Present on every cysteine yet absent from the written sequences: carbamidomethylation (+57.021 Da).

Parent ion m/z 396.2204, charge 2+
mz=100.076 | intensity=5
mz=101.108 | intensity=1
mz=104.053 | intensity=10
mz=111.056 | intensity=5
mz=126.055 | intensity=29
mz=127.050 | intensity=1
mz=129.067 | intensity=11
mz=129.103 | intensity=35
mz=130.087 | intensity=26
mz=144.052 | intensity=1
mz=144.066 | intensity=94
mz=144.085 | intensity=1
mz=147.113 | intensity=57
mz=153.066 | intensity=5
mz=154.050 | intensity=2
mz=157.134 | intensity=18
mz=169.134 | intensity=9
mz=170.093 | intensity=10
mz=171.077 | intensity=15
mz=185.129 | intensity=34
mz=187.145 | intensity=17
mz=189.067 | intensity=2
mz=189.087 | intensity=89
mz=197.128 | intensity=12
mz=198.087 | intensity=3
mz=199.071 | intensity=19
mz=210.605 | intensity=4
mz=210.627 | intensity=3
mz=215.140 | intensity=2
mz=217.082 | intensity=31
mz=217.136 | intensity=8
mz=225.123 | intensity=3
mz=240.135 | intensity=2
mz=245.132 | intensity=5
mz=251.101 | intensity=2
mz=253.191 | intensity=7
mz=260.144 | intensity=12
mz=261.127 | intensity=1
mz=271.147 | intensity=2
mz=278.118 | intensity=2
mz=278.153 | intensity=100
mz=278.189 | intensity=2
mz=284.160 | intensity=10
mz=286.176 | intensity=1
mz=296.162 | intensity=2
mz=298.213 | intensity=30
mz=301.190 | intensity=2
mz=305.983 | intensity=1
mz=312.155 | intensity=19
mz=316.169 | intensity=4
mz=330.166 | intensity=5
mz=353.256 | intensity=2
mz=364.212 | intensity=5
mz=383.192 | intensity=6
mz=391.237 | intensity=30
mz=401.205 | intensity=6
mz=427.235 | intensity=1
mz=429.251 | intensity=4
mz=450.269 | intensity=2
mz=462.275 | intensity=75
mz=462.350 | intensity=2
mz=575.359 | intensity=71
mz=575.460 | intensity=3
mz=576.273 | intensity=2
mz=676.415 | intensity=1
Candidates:
- DTLAIMK 99%
PTMs: none | Chemical formula: C34H62N8O11S | Error: +0.5 ppm | Explained intensity: 74% | Backbone bonds with an ion: 5 of 6 | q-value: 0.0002
Ions assigned: {"101.108": "imm. K", "104.053": "imm. M", "129.103": "y1-H2O", "130.087": "y1-NH3", "147.113": "y1", "157.134": "int(LA-CO)", "185.129": "int(LA)", "187.145": "int(TL-CO)", "189.087": "a2", "197.128": "int(TL-H2O)", "199.071": "b2-H2O", "215.140": "int(TL)", "217.082": "b2", "217.136": "int(IM-CO)", "245.132": "int(IM)", "260.144": "y2-H2O", "261.127": "y2-NH3", "278.153": "y2", "286.176": "int(TLA)", "298.213": "int(LAI)", "312.155": "b3-H2O", "316.169": "int(AIM)", "330.166": "b3", "383.192": "b4-H2O", "391.237": "y3", "401.205": "b4", "429.251": "int(LAIM)", "462.275": "y4", "575.359": "y5"}

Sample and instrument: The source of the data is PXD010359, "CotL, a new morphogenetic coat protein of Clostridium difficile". Taxonomy: Clostridioides difficile 630. Experimental condition: strain: 630; material: spores; extract: total spore proteins, urea 8 M. Digestion of the proteins employed trypsin. Acquisition: HCD on Q Exactive HF.